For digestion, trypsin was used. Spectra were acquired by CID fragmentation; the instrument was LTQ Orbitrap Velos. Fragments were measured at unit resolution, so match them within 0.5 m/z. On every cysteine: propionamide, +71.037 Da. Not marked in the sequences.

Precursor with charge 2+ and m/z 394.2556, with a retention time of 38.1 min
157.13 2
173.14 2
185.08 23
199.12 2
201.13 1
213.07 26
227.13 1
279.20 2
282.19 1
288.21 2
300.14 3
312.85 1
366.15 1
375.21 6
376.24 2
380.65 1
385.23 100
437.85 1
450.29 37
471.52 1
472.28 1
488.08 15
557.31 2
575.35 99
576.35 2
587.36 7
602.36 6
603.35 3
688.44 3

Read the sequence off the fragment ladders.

With m/z 394.2556 and charge 2+, the precursor has a neutral mass of 786.497 Da.

y series read C-terminus first; origin at water plus a proton (19.018):
y2 288.21: +269.19 = a gap that may be L/I + R (this step gives no order)
y3 375.21: +87.00 = S
y5 575.35: +200.14 = a gap that may be A + E, or L/I + S, or T + V (this step gives no order)
y6 688.44: +113.09 = L/I
Difference between MH+ and the last y ion: 99.06 = V

b series from the N-terminal end, starting value H+ (1.007):
b2 213.07: +212.06 = a gap that may be D + P, or L/I + V (this step gives no order)
b3 300.14: +87.07 = S

From b 300.14, y 375.21 and the neutral mass: 113.16 = L/I

Putting the steps together: VLSLS[269.19 Da]. This is not a full sequence. L is written for L/I.

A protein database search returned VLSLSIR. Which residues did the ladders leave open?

269.19: IR, 269.185 by calculation
Peptide mass: 786.496 Da (calculated).

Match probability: 99%
Peak labels: 157.13: y1-H2O | 185.08: a2 | 213.07: b2 | 279.20: y5-H2O 2+ | 288.21: y2 | 300.14: b3 | 375.21: y3 | 376.24: y3 13C | 385.23: parent-H2O 2+ | 575.35: y5 | 576.35: y5 13C | 688.44: y6